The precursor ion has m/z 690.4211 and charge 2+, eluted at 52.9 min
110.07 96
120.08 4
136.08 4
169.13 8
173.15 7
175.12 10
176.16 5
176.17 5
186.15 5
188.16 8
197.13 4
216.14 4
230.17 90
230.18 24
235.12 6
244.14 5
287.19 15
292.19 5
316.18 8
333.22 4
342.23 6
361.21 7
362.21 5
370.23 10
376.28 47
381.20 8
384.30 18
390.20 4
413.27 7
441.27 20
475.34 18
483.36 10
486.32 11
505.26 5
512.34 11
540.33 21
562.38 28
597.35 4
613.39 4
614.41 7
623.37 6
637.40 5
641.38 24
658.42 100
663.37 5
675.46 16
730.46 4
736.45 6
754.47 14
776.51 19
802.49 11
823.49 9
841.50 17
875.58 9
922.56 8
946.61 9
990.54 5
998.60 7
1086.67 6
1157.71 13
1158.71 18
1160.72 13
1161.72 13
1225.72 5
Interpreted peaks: y1 at 376.28; y2 at 475.34; y3 at 562.38; y4 at 675.46; y5 at 776.51; y6 at 875.58; y7 at 946.61; b1 at 287.19; b3 at 505.26; b2-CH4SO at 370.23; b3-CH4SO at 441.27; b4-CH4SO at 540.33; b5-CH4SO at 641.38; b6-CH4SO at 754.47; b7-CH4SO at 841.50; precursor-CH4SO++ at 658.42; cleaved tag at 230.17
Putative peptide: (tmt)-GM(ox)AVTISVK(tmt)
Assignment confidence: 0.99
Calculated monoisotopic mass: 1378.8260 Da | Precursor error: +1.2 ppm | Share of listed intensity explained: 51% | Protein: Interleukin-18 (IL18, Q14116) | Protein positions: 95-103 | Measured neutral mass: 1378.828 Da

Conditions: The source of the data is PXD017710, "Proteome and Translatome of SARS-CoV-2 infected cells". Species of origin: Homo sapiens. Protease for the digest: trypsin. MS instrument: Q Exactive HF | fragmentation: HCD.